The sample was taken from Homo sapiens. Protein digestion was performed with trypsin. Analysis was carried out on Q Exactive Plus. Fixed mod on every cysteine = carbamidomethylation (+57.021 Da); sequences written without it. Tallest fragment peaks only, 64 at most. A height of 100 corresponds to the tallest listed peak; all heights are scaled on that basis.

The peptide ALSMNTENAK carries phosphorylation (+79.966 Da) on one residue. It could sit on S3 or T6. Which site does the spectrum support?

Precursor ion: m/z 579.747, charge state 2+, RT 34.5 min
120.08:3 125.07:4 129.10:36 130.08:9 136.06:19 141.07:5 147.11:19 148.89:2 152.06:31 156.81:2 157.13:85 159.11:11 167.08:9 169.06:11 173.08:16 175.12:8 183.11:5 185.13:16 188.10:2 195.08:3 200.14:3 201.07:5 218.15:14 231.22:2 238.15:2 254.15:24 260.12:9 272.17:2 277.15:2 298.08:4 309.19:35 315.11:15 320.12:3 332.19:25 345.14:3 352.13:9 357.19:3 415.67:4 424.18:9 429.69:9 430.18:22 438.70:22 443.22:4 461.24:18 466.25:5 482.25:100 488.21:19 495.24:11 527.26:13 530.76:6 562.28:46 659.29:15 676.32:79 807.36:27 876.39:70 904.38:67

S3 bears the modification, and the peptide is ALS(ph)MNTENAK. The evidence from y5 at 562.28, y6 at 676.32 and y7 at 807.36 fits S3 and not T6.

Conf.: 0.99
Explained peaks:
  147.11 y1
  218.15 y2
  332.19 y3
  461.24 y4
  562.28 y5
  676.32 y6
  807.36 y7
  185.13 b2
  352.13 b3
  129.10 y1-H2O
  130.08 y1-NH3
  200.14 y2-H2O
  443.22 y4-H2O
  659.29 y6-NH3
  876.39 y8-H3PO4
  438.70 y8-H3PO4²⁺
  495.24 y9-H3PO4²⁺
  254.15 b3-H3PO4
  157.13 a2
  530.76 prec-H3PO4²⁺
  345.14 NTE internal